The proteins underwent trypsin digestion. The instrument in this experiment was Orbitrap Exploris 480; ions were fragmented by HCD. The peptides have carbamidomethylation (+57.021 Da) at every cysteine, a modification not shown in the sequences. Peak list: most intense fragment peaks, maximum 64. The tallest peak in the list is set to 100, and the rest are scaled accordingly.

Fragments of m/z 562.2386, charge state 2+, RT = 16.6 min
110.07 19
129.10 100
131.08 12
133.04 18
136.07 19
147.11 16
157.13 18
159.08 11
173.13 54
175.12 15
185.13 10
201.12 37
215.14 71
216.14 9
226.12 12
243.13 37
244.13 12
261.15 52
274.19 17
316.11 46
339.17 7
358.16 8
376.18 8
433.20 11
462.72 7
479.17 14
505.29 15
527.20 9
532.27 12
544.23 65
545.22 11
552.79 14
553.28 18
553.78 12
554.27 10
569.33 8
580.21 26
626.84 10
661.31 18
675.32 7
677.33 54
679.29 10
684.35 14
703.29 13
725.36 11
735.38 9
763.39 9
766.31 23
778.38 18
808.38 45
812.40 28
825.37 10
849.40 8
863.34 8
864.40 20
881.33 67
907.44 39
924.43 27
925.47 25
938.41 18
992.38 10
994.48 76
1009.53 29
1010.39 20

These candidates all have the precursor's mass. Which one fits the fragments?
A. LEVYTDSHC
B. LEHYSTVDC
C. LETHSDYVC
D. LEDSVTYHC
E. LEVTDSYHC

It's D: LEDSVTYHC.

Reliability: near certain, 99%
Matched peaks: 110.07 H immonium, 133.04 C(cam) immonium, 136.07 Y immonium, 215.14 a2, 243.13 b2, 316.11 y2, 358.16 b3, 479.17 y3, 580.21 y4, 679.29 y5, 766.31 y6, 808.38 b7, 863.34 y7-H2O, 881.33 y7, 992.38 y8-H2O, 1010.39 y8